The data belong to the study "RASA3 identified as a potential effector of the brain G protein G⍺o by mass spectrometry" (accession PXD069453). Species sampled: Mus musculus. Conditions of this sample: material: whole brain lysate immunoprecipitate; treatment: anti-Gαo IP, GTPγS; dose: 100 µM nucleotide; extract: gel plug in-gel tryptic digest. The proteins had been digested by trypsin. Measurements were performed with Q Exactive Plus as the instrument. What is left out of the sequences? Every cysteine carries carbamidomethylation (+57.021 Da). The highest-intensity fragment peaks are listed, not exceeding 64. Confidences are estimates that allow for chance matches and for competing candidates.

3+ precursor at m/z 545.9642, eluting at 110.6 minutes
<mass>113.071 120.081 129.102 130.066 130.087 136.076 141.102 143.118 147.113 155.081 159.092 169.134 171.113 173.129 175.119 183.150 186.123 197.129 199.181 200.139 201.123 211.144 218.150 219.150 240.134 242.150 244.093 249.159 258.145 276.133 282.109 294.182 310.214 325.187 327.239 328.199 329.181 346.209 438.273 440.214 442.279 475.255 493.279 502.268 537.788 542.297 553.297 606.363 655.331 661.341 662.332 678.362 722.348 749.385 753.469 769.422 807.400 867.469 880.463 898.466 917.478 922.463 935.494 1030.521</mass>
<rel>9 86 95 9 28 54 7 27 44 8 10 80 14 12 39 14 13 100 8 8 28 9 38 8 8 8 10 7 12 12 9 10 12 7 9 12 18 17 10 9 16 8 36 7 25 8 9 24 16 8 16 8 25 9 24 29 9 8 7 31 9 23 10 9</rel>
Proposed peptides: {"[Delta:H(2)C(2)]-LGLQDGKEYLFQAK": "high"}
Explained intensity: 71%
Bonds covered: 11 of 13
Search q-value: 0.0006
Organism: Mus musculus
Precursor neutral mass: 1634.871 Da
What each peak is: F immonium 120.081 | y1-H2O 129.102 | y1-NH3 130.087 | Y immonium 136.076 | int GL-CO 143.118 | y1 147.113 | a2 169.134 | int GL 171.113 | int GK 186.123 | b2 197.129 | y2-H2O 200.139 | y2-NH3 201.123 | y2 218.150 | int KE-H2O 240.134 | int LQ 242.150 | int QD 244.093 | int KE 258.145 | int FQ 276.133 | b3 310.214 | y3-H2O 328.199 | y3-NH3 329.181 | y3 346.209 | b4 438.273 | y4 493.279 | y9++ 542.297 | b5 553.297 | y5 606.363 | y11-NH3++ 655.331 | y6 769.422 | b8 867.469 | y7-H2O 880.463 | y7 898.466 | b9 1030.521